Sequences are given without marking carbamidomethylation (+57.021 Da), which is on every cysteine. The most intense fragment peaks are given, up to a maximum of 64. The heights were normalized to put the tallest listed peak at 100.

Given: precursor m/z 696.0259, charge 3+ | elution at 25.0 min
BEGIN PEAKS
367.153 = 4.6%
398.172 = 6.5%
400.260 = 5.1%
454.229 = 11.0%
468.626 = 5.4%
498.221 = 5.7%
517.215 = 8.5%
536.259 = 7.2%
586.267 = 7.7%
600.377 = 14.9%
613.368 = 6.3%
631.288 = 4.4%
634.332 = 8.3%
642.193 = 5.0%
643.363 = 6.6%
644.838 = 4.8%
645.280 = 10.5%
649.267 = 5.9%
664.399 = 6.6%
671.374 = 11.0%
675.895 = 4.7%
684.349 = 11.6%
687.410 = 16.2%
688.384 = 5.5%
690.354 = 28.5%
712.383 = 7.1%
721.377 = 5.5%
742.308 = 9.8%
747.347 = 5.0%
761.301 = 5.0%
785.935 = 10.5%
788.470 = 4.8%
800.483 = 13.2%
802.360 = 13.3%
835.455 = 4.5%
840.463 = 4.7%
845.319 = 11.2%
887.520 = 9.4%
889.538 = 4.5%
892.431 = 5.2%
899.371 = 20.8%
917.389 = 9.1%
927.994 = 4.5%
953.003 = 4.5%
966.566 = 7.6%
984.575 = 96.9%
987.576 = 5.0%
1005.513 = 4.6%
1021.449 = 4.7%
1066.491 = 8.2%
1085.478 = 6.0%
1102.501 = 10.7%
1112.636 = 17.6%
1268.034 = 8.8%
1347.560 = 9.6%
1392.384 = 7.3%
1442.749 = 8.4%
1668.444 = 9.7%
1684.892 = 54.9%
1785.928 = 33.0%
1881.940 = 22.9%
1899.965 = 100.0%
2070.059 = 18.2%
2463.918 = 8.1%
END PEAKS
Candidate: SVNTDQDTLGAPSISSIRPK (confidence 0.99)
PTMs: none; Molecular formula: C87H148N26O33; Mass error: -6.9 ppm; Share of listed intensity explained: 59%; Bonds covered: 13 of 19; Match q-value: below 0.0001; Organism: Periconia digitata; Order not fixed by the main ion series: S1-V2, D7-T8, G10-A11, S16-I17, R18-K20
What each peak is:
BEGIN PEAKS
367.153 = 4.6% <?>
398.172 = 6.5% <?>
400.260 = 5.1% <y3>
454.229 = 11.0% <?>
468.626 = 5.4% <?>
498.221 = 5.7% <?>
517.215 = 8.5% <b5>
536.259 = 7.2% <?>
586.267 = 7.7% <?>
600.377 = 14.9% <y5>
613.368 = 6.3% <y12 2+>
631.288 = 4.4% <?>
634.332 = 8.3% <?>
642.193 = 5.0% <?>
643.363 = 6.6% <?>
644.838 = 4.8% <?>
645.280 = 10.5% <b6>
649.267 = 5.9% <?>
664.399 = 6.6% <?>
671.374 = 11.0% <?>
675.895 = 4.7% <?>
684.349 = 11.6% <?>
687.410 = 16.2% <y6>
688.384 = 5.5% <?>
690.354 = 28.5% <parent-NH3 3+>
712.383 = 7.1% <y14-H2O 2+>
721.377 = 5.5% <?>
742.308 = 9.8% <b7-H2O>
747.347 = 5.0% <?>
761.301 = 5.0% <?>
785.935 = 10.5% <?>
788.470 = 4.8% <?>
800.483 = 13.2% <y7>
802.360 = 13.3% <?>
835.455 = 4.5% <?>
840.463 = 4.7% <?>
845.319 = 11.2% <?>
887.520 = 9.4% <y8>
889.538 = 4.5% <?>
892.431 = 5.2% <?>
899.371 = 20.8% <?>
917.389 = 9.1% <?>
927.994 = 4.5% <?>
953.003 = 4.5% <?>
966.566 = 7.6% <y9-H2O>
984.575 = 96.9% <y9>
987.576 = 5.0% <?>
1005.513 = 4.6% <?>
1021.449 = 4.7% <?>
1066.491 = 8.2% <?>
1085.478 = 6.0% <b11-NH3>
1102.501 = 10.7% <b11>
1112.636 = 17.6% <y11>
1268.034 = 8.8% <?>
1347.560 = 9.6% <?>
1392.384 = 7.3% <?>
1442.749 = 8.4% <?>
1668.444 = 9.7% <?>
1684.892 = 54.9% <y16>
1785.928 = 33.0% <y17>
1881.940 = 22.9% <y18-H2O>
1899.965 = 100.0% <y18>
2070.059 = 18.2% <?>
2463.918 = 8.1% <?>
END PEAKS

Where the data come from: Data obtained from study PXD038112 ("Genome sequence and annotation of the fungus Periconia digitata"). The sample analysed here came from Periconia digitata. Protease: trypsin. Acquisition was done on timsTOF Pro.